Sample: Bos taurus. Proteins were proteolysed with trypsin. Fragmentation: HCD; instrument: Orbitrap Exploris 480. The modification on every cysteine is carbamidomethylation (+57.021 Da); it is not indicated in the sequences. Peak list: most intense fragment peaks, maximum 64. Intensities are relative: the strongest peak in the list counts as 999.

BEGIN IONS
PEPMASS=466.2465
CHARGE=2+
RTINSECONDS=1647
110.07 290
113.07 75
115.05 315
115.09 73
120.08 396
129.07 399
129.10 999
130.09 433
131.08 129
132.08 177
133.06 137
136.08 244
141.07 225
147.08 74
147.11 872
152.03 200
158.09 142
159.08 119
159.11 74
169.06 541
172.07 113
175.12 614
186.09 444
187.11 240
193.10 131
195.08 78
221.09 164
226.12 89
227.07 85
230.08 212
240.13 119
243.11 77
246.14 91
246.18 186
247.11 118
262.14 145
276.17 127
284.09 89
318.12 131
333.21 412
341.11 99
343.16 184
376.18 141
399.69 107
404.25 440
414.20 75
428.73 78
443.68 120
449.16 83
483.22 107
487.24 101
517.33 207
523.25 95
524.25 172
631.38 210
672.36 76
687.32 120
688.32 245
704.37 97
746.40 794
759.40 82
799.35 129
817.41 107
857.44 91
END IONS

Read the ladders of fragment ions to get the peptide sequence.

Precursor m/z 466.2465 at 2+ works out to 930.478 Da neutral mass.

y series | from C-terminus | start H2O + H+ (19.018):
y1 147.11: +128.09 = K
y2 246.18: +99.07 = V
y3 333.21: +87.03 = S
y4 404.25: +71.04 = A
y5 517.33: +113.08 = L/I
y6 631.38: +114.05 = N
y7 746.40: +115.02 = D
End of the y ladder to MH+: 185.09 = a gap (could be A + N, or G + Q, in either order)

Combined: (185.09 Da)DNLASVK. These steps give only the mass of each gap. Read L as L or I.

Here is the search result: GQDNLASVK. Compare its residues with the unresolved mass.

GQ accounts for the 185.09 gap (calc. 185.080).
Peptide mass: 930.477 Da (calculated).

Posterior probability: 0.99
Peaks accounted for:
129.10 → y1-H2O
147.11 → y1
746.40 → y7
169.06 → b2-NH3
186.09 → b2
404.25 → y4
130.09 → y1-NH3
333.21 → y3
631.38 → y6
517.33 → y5
246.18 → y2
343.16 → internal-DNL
158.09 → a2
857.44 → y8-NH3
284.09 → b3-NH3
428.73 → y8-H2O 2+
414.20 → internal-DNLA